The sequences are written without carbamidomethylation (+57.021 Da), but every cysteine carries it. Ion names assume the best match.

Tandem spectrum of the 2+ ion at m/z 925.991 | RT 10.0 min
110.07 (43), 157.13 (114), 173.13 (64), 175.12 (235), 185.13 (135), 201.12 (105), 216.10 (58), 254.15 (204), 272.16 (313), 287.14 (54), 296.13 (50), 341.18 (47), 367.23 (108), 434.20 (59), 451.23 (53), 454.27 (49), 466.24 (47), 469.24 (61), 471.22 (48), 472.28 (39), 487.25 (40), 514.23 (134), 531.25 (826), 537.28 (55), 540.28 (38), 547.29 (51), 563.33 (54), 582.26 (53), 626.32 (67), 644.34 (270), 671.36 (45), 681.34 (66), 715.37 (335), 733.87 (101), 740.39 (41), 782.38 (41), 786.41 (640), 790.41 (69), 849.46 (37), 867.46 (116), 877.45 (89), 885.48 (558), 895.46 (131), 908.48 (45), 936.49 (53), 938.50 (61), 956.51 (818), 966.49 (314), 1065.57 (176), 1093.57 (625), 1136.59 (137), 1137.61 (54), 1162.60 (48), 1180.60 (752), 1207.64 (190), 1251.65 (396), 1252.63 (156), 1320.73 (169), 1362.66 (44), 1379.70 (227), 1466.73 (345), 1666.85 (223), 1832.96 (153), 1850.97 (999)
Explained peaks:
m/z 175.12: y1 +R
m/z 434.20: y4 +SGD
m/z 531.25: y5 +P
m/z 644.34: y6 +L
m/z 715.37: y7 +A
m/z 786.41: y8 +A
m/z 885.48: y9 +V
m/z 956.51: y10 +A
m/z 1093.57: y11 +H
m/z 547.29: y11^2
m/z 1180.60: y12 +S
m/z 1251.65: y13 +A
m/z 626.32: y13^2
m/z 1379.70: y14 +Q
m/z 1466.73: y15 +S
m/z 733.87: y15^2
m/z 790.41: y16^2 +L
m/z 1666.85: y17 +S
m/z 185.13: b2 +AL
m/z 272.16: b3 +S
m/z 472.28: b5 +LS
m/z 671.36: b7 +QA
m/z 895.46: b9 +SH
m/z 966.49: b10 +A
m/z 1065.57: b11 +V
m/z 1136.59: b12 +A
m/z 1207.64: b13 +A
m/z 1320.73: b14 +L
m/z 514.23: y5-17
m/z 867.46: y9-18
m/z 938.50: y10-18
m/z 1162.60: y12-18
m/z 681.34: y14-18^2
m/z 254.15: b3-18
m/z 367.23: b4-18
m/z 454.27: b5-18
m/z 740.39: b8-18
m/z 877.45: b9-18
m/z 157.13: a2
m/z 1850.97: parent
m/z 173.13: internal LS-28
m/z 201.12: internal LS
m/z 216.10: internal SQ
m/z 287.14: internal SQA
m/z 296.13: internal ASH
m/z 110.07: imm(H)
Best match: ALSLSQASHAVAALPSGDR
Chance of being right: 0.99
Alternative assignments: -
Calculated monoisotopic mass: 1849.9646 Da; Explained intensity: 91%; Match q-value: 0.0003; Observed mass: 1849.967 Da; Residues the ladder does not order: A1-L2, S16-D18

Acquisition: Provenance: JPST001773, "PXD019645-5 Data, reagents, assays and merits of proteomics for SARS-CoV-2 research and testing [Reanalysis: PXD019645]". The peptides come from proteins digested with trypsin. Analysis was carried out on Orbitrap Fusion Lumos.